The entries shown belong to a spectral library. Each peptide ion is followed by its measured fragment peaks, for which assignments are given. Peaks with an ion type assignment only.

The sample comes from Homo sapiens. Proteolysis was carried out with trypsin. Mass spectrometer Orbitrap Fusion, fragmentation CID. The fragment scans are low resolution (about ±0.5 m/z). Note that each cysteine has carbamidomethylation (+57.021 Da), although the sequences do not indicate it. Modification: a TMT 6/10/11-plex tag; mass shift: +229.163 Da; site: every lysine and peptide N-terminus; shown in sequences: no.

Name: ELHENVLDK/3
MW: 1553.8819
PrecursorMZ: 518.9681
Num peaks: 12
305.42 58 b3(2+)
369.55 93 b4(2+)
376.21 208 y1
426.99 687 b5(2+)
476.51 999 b6(2+)
491.26 362 y2
533.13 277 b7(2+) or y7-H2O(2+)
590.61 248 b8(2+)
604.32 412 y3
609.29 109 b3
703.41 53 y4
817.44 63 y5
Assignment confidence: firm, 99%

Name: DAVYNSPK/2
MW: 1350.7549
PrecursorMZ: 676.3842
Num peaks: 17
345.13 469 b1
376.22 313 y1
416.19 484 b2
473.22 999 y2
504.23 231 y7(2+)
515.27 649 b3
560.17 432 y3
650.30 276 a4
657.25 236 y4-NH3
667.21 646 precursor-H2O(2+)
792.31 499 b5
837.41 556 y5
838.46 223 y5 isotope
861.28 220 b6-H2O
879.42 368 b6
936.53 265 y6
1007.46 455 y7
Assignment confidence: firm, 99%